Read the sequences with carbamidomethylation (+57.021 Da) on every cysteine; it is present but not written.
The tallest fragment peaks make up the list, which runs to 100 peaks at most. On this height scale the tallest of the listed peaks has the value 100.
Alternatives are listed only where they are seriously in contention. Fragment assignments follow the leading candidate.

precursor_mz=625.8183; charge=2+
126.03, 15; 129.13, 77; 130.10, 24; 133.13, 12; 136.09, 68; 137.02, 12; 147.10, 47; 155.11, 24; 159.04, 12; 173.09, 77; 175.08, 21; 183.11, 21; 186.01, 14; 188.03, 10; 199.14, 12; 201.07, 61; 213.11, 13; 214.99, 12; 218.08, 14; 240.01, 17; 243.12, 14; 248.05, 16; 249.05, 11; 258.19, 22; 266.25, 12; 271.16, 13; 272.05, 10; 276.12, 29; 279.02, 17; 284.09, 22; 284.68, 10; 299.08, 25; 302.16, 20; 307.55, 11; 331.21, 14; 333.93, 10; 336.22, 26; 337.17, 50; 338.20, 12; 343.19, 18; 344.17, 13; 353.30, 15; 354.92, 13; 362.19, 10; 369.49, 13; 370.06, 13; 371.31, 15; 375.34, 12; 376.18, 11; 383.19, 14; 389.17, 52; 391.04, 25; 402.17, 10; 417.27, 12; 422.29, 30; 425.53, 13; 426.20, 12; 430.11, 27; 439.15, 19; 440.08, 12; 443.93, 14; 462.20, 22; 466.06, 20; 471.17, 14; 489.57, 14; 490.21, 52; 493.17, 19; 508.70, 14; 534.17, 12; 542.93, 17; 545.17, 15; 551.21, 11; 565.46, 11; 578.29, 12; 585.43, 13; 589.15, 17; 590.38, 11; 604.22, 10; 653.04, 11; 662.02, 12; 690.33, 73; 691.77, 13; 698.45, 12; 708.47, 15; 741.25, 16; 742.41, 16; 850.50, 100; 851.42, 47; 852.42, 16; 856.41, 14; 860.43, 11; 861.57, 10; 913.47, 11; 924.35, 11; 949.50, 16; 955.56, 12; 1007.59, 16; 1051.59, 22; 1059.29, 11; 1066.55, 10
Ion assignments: 129.13 (y1-H2O), 147.10 (y1), 173.09 (a2), 183.11 (b2-H2O), 201.07 (b2), 276.12 (y2), 284.09 (b3-H2O), 302.16 (b3), 383.19 (b4-H2O), 389.17 (y3), 490.21 (y4), 690.33 (y6), 850.50 (y7), 851.42 (y7 isotope), 949.50 (y8)
Top hit: EATVCTVTLEK
P(correct): 99%
Error: -0.3 ppm | Share of listed intensity explained: 35% | Cleavages seen: 8 of 10 | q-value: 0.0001 | From protein: Pro-interleukin-16 (Il16, O54824) | Taxon: Mus musculus

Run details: Sample species: Mus musculus. The proteins were cleaved with trypsin. Low-resolution MS/MS; allow 0.5 m/z on fragment masses.